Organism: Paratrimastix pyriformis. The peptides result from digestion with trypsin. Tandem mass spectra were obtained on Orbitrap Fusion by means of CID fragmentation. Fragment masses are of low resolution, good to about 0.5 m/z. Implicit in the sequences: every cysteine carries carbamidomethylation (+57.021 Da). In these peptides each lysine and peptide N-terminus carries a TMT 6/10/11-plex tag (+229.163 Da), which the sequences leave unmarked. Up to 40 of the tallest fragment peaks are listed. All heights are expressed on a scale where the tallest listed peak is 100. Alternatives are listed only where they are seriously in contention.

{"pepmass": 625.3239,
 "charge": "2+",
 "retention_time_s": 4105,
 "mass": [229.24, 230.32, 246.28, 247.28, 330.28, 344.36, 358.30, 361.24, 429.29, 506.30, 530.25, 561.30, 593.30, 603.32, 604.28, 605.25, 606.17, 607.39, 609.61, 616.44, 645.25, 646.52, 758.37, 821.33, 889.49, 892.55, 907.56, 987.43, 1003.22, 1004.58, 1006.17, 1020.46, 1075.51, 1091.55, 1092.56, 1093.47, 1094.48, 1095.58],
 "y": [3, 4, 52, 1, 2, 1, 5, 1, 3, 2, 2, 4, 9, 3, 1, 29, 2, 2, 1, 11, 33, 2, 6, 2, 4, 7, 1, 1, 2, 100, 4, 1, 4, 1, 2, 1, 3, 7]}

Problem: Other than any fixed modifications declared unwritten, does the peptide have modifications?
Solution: No, there is none to report.

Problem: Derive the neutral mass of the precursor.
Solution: The expression (m/z − 1.00728) × 2 evaluates to 1248.633 Da.

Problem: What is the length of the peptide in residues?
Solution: Its length is 9 residues.

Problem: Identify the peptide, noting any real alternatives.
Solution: {"QATDLMDAR": "near certain, 99%"}

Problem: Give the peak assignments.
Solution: 246.28: y2+ +AR, 361.24: y3+ +D, 605.25: y5+ +LM, 821.33: y7+ +TD, 892.55: y8+ +A, 358.30: b1+ +Q, 429.29: b2+ +A, 530.25: b3+ +T, 645.25: b4+ +D, 758.37: b5+ +L, 889.49: b6+ +M, 1004.58: b7+ +D, 1075.51: b8+ +A, 229.24: y2-NH3+, 330.28: a1+, 616.44: parent-H2O++, 606.17: y5+ isotope

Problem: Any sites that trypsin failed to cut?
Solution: No site was missed.

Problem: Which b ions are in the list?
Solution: b1, b2, b3, b4, b5, b6, b7 and b8.